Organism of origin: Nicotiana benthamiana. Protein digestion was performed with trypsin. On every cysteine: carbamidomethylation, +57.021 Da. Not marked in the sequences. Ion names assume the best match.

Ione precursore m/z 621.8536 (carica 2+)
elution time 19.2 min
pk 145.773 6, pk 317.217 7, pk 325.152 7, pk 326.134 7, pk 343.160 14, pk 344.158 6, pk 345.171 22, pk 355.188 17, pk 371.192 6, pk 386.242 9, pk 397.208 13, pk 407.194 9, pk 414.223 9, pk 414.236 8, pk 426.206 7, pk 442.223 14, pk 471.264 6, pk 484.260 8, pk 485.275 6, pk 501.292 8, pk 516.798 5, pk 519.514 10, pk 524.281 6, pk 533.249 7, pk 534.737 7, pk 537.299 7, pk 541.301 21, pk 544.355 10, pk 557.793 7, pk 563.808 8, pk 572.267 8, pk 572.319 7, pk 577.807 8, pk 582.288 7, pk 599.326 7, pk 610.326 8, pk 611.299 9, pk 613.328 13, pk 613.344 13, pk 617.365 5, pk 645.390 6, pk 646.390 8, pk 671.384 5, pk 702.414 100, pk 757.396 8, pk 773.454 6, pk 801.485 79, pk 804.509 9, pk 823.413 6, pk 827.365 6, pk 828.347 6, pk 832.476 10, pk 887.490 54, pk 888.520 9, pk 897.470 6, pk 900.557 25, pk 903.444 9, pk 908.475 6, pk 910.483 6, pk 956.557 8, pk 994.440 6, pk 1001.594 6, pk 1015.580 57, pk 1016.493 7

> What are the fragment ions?
317.217 y3 +GIK, 544.355 y5 +VQ, 645.390 y6 +T, 702.414 y7 +G, 801.485 y8 +V, 900.557 y9 +V, 1015.580 y10 +D, 572.319 y11++ +Q, 343.160 b3 +VQD, 442.223 b4 +V, 541.301 b5 +V, 563.808 y11-NH3++, 325.152 b3-H2O, 326.134 b3-NH3, 524.281 b5-NH3, 908.475 b9-H2O, 414.236 a4, 613.344 precursor-NH3++, 371.192 DVVG internal

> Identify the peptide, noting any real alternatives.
{"VQDVVGTVQGIK": 0.99}

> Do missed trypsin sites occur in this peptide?
No missed cleavages.

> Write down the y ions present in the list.
y3, y5, y6, y7, y8, y9, y10 and y11.